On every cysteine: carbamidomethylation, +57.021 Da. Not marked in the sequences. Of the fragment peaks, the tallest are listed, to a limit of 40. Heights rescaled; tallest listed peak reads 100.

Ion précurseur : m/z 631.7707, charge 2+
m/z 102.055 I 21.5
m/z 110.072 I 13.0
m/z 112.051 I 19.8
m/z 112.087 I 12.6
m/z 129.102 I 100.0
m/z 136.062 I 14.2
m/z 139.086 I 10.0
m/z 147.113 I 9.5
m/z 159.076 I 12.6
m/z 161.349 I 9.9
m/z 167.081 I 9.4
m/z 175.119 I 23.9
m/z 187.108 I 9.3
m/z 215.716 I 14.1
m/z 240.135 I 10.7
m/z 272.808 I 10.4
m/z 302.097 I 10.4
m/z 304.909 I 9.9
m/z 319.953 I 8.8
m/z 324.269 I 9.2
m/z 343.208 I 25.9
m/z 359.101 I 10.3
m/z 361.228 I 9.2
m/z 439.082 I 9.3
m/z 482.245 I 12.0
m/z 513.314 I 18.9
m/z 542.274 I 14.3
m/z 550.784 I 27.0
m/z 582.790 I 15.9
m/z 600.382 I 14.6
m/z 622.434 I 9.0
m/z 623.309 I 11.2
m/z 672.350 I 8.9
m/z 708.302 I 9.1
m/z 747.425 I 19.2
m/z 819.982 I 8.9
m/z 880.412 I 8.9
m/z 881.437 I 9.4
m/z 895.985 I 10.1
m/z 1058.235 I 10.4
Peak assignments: nothing assigned
Rank 1: not identified

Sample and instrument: The origin of the sample is Homo sapiens. Experimental condition: material: cultured cells (cell line). The instrument was Q Exactive HF.